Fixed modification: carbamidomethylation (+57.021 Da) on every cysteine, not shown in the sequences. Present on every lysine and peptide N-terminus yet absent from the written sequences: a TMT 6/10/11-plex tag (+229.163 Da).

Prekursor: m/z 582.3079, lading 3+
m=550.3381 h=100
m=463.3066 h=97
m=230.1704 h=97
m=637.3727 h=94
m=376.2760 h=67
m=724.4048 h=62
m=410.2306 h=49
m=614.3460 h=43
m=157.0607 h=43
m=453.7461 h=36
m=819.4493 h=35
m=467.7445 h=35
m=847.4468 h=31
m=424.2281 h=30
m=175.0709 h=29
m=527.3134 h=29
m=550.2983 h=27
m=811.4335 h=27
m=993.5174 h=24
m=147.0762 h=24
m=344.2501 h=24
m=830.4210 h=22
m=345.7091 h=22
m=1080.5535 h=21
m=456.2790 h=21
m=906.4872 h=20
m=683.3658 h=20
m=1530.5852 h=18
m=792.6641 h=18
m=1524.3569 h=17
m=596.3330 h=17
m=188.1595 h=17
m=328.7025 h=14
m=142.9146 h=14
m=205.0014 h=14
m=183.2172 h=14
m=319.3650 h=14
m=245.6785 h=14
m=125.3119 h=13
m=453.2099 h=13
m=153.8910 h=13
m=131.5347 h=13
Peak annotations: y1 +K = 376.2760 | y2 +S = 463.3066 | y3 +S = 550.3381 | y4 +S = 637.3727 | y5 +S = 724.4048 | y6 +S = 811.4335 | b6 = 847.4468 | b6^2 = 424.2281 | b7^2 +S = 467.7445 | b2-NH3 = 456.2790 | b3-NH3 = 527.3134 | b4-NH3 = 614.3460 | b6-NH3 = 830.4210 | a6 = 819.4493 | SS-CO internal = 147.0762 | SS-H2O internal = 157.0607 | SS internal = 175.0709 | whole tag = 230.1704
Peptide candidates:
1. RSASSESSSSSSK (confidence 0.99)
PTMs: only the fixed ones | Molecular formula: C63[13C]8H123N19[15N]2O29 | Calculated mass: 1743.9005 Da | Precursor error: +0.8 ppm | Explained intensity: 66% | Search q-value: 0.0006 | Residues the ladder does not order: R1-E6

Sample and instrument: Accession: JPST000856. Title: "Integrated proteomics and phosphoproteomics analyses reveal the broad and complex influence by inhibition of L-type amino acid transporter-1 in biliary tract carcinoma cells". Sampled organism(s): Homo sapiens. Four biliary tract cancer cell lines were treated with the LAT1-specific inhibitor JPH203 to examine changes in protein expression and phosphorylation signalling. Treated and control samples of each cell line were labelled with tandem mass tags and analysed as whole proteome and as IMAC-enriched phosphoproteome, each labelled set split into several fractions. Sample details: strain: KKU-213; material: biliary tract cancer cells; extract: whole proteome. The protease here was trypsin. Source instrument: Q Exactive.